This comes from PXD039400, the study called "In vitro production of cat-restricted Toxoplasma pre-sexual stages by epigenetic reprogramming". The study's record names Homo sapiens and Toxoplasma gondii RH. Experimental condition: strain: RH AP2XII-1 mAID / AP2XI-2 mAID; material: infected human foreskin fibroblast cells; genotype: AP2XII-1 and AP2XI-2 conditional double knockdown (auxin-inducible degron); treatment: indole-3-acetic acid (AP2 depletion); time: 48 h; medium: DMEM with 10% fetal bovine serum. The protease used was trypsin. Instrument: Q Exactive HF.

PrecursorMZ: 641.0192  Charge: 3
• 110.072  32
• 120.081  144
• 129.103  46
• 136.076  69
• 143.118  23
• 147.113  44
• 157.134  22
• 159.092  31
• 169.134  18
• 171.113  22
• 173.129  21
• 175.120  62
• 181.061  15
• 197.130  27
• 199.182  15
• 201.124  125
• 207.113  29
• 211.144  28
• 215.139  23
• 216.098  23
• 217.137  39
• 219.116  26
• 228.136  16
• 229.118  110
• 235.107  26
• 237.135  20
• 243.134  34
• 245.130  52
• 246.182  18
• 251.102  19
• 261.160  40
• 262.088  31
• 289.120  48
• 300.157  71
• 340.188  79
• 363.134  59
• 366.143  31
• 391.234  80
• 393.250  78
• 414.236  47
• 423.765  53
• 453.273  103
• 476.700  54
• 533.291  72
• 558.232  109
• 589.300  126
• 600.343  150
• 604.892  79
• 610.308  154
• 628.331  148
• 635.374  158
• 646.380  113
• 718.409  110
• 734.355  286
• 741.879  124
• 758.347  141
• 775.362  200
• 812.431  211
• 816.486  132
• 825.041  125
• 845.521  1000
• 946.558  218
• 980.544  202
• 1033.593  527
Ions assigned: 147.11 (y1); 246.18 (y2); 393.25 (y3); 197.13 (y3^2+); 635.37 (y5); 845.52 (y7); 946.56 (y8); 1033.59 (y9); 229.12 (b2); 300.16 (b3); 628.33 (b6); 775.36 (b7); 129.10 (y1-H2O); 610.31 (b6-H2O); 758.35 (b7-NH3); 201.12 (a2); 211.14 (int(PI)); 215.14 (int(LT)); 216.10 (int(TN)); 243.13 (int(IE)); 261.16 (int(LF)); 262.09 (int(NM(ox))); 340.19 (int(PIE)); 363.13 (int(TNM(ox))); 453.27 (int(PIEL)); 600.34 (int(PIELF)); 120.08 (immonium F)
Proposed peptides: {"VEALTNM(ox)ISTPIELFVK": "99%"}
Formula: C87H145N19O27S; Calculated mass: 1920.0278 Da; Precursor mass error: +4.1 ppm; Backbone bonds with an ion: 11 of 16; Taxon: Toxoplasma gondii; Observed mass: 1920.036 Da